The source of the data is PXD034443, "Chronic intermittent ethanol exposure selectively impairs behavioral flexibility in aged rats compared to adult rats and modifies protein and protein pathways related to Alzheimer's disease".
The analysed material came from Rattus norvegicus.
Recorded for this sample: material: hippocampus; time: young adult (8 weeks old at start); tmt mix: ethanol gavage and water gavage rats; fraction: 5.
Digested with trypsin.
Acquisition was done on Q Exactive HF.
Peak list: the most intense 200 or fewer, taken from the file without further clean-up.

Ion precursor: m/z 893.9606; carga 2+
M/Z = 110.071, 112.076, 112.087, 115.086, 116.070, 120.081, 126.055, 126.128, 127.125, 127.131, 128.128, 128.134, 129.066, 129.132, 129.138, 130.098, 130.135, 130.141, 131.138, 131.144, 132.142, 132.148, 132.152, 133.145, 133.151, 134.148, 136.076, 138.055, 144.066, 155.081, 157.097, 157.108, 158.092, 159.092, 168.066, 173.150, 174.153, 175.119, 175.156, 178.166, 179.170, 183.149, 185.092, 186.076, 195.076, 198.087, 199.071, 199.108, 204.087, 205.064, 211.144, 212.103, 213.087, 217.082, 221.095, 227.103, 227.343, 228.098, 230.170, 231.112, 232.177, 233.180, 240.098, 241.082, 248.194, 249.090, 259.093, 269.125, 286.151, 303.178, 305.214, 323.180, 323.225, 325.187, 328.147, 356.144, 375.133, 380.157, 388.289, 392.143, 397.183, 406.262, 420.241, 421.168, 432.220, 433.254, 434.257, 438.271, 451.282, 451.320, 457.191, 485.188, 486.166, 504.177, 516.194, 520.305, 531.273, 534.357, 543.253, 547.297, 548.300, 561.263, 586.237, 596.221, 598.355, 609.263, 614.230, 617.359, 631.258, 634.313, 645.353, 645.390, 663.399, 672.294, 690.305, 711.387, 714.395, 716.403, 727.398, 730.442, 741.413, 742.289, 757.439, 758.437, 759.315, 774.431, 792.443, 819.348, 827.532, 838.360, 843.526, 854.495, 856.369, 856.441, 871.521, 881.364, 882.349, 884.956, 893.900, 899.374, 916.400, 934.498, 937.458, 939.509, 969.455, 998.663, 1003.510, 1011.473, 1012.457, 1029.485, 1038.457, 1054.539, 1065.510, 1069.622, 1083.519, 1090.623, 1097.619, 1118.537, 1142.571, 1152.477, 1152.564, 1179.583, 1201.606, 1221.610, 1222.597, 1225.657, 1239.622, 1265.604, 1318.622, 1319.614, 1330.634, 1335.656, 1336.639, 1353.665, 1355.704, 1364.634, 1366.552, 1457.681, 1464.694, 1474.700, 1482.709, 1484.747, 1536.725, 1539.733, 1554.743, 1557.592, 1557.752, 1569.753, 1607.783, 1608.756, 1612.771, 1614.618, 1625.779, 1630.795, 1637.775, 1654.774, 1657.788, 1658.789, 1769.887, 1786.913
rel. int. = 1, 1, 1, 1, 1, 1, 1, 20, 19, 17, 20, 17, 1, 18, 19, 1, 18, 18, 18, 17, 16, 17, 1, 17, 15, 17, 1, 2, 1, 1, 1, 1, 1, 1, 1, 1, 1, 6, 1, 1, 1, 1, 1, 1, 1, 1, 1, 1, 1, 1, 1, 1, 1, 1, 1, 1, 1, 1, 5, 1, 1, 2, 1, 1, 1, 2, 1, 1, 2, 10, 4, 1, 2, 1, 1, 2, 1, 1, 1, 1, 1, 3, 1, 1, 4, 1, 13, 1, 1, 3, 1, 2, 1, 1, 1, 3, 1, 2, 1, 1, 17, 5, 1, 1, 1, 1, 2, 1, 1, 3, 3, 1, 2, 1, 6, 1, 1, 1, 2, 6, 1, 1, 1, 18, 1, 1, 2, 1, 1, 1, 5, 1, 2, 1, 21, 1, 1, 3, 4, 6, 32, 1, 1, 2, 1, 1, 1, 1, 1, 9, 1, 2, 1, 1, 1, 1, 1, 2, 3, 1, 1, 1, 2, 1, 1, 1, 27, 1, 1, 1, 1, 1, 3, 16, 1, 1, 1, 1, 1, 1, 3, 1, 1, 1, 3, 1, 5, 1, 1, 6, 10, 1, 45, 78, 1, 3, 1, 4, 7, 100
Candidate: (tmtpro)-ENPLLPEEEEQR (firm, 99%)
Formula: C70[13C]7H124N18[15N]2O28 | Monoisotopic mass: 1785.9069 Da | Mass error: -0.2 ppm | Matched intensity: 71% | Bonds covered: 11 of 11 | Order not shown by the fragments: none
Fragment annotation:
1786.913 precursor
916.400 y7
1239.622 y10
871.521 b5
128.128 reporter
126.128 reporter
127.125 reporter
129.138 reporter
130.135 reporter
131.138 reporter
129.132 reporter
758.437 b4
130.141 reporter
132.148 reporter
128.134 reporter
127.131 reporter
134.148 reporter
133.145 reporter
131.144 reporter
548.300 b2
132.142 reporter
1353.665 y11
133.151 reporter
434.257 b1
303.178 y2
1029.485 y8
175.119 y1
730.442 a4
690.305 y5
899.374 y7-NH3
561.263 y4
843.526 a5
432.220 y3
305.214 intact tag
645.353 b3
1336.639 y11-NH3
520.305 a2
1142.571 y9
406.262 a1
884.956 precursor-H2O²⁺
485.188 PEEE internal
356.144 PEE internal
614.230 PEEEE internal
286.151 y2-NH3
1097.619 b7
742.289 PEEEEQ internal
1484.747 b10
1222.597 y10-NH3
819.348 y6
1335.656 y11-H2O
158.092 y1-NH3
227.103 PE internal
1012.457 y8-NH3
325.187 NPL internal
854.495 b5-NH3
741.413 b4-NH3
1355.704 b9
112.087 imm. R-NH3
212.103 NP internal
531.273 b2-NH3
259.093 EE internal
672.294 y5-H2O
211.144 PL internal
183.149 PL-CO internal
438.271 NPLL internal
157.108 y1-H2O
1011.473 y8-H2O
1221.610 y10-H2O
617.359 a3
543.253 y4-H2O
199.108 PE-CO internal
241.082 EE-H2O internal
516.194 EEEQ internal
1069.622 a7
132.152 reporter